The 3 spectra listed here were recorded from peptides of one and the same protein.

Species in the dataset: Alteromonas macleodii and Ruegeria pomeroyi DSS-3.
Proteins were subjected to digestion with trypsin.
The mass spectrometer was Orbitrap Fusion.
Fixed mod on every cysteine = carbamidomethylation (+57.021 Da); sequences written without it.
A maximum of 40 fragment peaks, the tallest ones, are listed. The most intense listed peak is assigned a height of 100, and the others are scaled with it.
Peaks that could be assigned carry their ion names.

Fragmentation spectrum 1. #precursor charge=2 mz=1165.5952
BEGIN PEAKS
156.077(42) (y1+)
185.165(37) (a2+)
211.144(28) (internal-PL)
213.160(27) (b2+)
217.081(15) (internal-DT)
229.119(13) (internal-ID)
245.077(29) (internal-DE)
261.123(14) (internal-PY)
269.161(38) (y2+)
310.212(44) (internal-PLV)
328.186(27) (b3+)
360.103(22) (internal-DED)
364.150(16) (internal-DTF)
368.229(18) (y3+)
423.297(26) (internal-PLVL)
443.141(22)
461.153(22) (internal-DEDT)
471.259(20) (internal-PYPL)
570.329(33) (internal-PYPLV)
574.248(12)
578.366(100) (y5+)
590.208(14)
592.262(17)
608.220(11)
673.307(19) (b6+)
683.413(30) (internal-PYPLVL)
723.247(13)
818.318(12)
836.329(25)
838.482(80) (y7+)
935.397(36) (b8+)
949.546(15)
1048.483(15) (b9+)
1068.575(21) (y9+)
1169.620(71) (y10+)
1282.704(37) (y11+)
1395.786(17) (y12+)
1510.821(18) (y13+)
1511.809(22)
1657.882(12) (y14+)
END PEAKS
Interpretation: VIDEDTFDLITTEPYPLVLH (prob. 99%)

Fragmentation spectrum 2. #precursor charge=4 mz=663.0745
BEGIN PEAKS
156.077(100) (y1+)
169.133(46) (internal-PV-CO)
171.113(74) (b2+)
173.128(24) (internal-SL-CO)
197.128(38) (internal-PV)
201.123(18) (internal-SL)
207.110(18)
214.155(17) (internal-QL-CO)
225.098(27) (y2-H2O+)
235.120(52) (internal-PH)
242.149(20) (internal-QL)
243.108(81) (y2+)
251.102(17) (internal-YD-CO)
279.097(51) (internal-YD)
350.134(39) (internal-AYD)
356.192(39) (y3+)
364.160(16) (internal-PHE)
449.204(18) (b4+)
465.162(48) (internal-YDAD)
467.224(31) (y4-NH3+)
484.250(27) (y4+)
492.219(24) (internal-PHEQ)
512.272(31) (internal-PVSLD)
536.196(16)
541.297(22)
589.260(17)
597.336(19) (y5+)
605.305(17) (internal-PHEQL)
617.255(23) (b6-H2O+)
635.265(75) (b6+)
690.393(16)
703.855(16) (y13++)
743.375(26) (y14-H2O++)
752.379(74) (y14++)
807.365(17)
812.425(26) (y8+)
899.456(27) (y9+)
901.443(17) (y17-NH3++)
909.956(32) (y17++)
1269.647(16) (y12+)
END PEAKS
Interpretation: VAYDADPVSLDPHEQLSGGTLQLSH (prob. 99%)

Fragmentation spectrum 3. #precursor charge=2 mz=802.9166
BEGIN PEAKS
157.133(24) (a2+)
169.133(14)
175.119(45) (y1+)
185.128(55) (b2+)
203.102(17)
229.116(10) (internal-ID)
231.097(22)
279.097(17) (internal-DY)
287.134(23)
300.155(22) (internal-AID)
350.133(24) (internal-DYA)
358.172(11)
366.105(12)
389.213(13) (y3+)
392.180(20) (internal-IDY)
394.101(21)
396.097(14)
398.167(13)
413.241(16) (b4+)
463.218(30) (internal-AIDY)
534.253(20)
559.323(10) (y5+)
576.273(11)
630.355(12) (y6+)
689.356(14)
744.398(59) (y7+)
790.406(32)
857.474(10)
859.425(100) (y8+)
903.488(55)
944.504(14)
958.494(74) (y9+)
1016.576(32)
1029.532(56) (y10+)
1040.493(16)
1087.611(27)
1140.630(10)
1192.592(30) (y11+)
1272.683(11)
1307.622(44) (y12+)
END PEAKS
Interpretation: LAIDYAVN[Deamidated]NAGIVDR (prob. 98%)

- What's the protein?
  Oligopeptide/dipeptide ABC transporter, periplasmic substrate-binding protein (SPO3774, Q5LLZ1, Ruegeria pomeroyi).

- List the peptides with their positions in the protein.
  VAYDADPVSLDPHEQLSGGTLQLSH (30-54), VIDEDTFDLITTEPYPLVLH (131-150), LAIDYAVNNAGIVDR (295-309).

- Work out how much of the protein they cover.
  Together they cover 60 out of 519 residues (12%).